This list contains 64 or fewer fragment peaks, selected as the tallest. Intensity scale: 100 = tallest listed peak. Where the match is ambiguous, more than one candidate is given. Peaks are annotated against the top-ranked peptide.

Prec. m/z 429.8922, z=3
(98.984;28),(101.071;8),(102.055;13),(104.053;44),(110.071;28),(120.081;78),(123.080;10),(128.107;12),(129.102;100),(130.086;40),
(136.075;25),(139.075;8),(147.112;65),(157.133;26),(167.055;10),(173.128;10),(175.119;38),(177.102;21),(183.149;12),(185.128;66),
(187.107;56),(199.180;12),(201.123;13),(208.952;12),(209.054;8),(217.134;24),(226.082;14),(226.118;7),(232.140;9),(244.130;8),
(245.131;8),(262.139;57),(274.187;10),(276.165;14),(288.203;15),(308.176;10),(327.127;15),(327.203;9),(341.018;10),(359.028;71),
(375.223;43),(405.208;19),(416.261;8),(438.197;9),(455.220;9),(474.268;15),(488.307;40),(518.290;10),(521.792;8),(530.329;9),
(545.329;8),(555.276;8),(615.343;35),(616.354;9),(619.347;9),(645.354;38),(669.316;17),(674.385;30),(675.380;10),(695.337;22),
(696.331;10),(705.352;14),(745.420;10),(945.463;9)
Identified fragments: 147.112 [y1+ +K], 262.139 [y2+ +D], 375.223 [y3+ +L], 488.307 [y4+ +L], 619.347 [y5+ +M], 945.463 [y8+ +PDN], 555.276 [b5+], 669.316 [b6+ +N], 129.102 [y1-H2O+], 130.086 [y1-NH3+], 244.130 [y2-H2O+], 187.107 [a2+], 327.127 [int(PDN)], 104.053 [imm M]
Sequence: DVKPDNMLLDK (99%)
Modified residues: none
Chemical formula: C55H94N14O19S
Calculated monoisotopic mass: 1286.6540 Da
Precursor error: +0.6 ppm
Cleavages seen: 7 of 10
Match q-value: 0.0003
Residues whose order the peaks leave open: D1-K3, P4-D5

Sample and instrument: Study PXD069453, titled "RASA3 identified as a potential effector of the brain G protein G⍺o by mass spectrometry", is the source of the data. Material from Mus musculus was analysed. Experimental condition: material: whole brain lysate immunoprecipitate; treatment: anti-Gαo IP, GDP; dose: 100 µM nucleotide; extract: gel plug in-gel tryptic digest. Protein digestion was performed with trypsin. Run on Q Exactive Plus.